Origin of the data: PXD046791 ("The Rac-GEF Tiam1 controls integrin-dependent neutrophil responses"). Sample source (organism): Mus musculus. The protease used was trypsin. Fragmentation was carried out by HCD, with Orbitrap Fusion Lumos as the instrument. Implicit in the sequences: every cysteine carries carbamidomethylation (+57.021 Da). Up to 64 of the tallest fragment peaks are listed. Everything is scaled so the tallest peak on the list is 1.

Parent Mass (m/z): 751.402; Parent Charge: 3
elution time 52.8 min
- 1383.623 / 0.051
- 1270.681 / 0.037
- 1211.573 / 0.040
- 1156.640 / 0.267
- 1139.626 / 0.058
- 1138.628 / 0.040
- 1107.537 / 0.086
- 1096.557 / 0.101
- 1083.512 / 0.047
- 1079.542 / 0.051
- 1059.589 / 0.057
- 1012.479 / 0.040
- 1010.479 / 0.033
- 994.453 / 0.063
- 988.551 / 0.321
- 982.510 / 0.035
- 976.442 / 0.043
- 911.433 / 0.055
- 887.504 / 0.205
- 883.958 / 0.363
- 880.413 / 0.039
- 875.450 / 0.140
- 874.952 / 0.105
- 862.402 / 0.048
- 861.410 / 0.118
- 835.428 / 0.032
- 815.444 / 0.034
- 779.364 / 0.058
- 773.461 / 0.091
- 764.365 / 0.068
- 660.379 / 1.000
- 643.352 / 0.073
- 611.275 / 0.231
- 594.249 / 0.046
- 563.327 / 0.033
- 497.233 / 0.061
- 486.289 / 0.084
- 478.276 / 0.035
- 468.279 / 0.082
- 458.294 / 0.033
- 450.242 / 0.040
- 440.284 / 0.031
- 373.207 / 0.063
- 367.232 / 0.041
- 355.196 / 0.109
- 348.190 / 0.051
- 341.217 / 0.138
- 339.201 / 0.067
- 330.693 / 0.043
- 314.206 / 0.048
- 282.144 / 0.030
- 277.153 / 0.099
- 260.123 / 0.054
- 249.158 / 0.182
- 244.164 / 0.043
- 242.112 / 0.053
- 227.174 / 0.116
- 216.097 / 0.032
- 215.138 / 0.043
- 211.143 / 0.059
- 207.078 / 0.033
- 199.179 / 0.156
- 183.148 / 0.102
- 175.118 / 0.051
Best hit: LLSATPPSSQNPATNIPLQFR
Match probability: 0.99
PTMs: none
Calculated mass: 2251.1961 Da
Explained intensity: 71%
Measured neutral mass: 2251.184 Da
Residues the ladder does not order: A4-T5, P7-Q10, Q19-F20
Ions assigned:
175.12	y1 +R
450.24	y3 +QF
563.33	y4 +L
660.38	y5 +P
330.69	y5++
773.46	y6 +I
887.50	y7 +N
988.55	y8 +T
1059.59	y9 +A
1156.64	y10 +P
1270.68	y11 +N
835.43	y15++
883.96	y16++ +P
227.17	b2 +LL
314.21	b3 +S
486.29	b5 +AT
982.51	b10
1096.56	b11 +N
643.35	y5-NH3
1138.63	y10-H2O
874.95	y16-H2O++
875.45	y16-NH3++
367.23	b4-H2O
468.28	b5-H2O
199.18	a2
458.29	a5
183.15	int(IP-CO)
211.14	int(IP)
216.10	int(SQ)
242.11	int(SAT-H2O)
260.12	int(SAT)
282.14	int(PPS)
339.20	int(PLQ)
373.21	int(LSAT)
497.23	int(PPSSQ)
611.28	int(PPSSQN)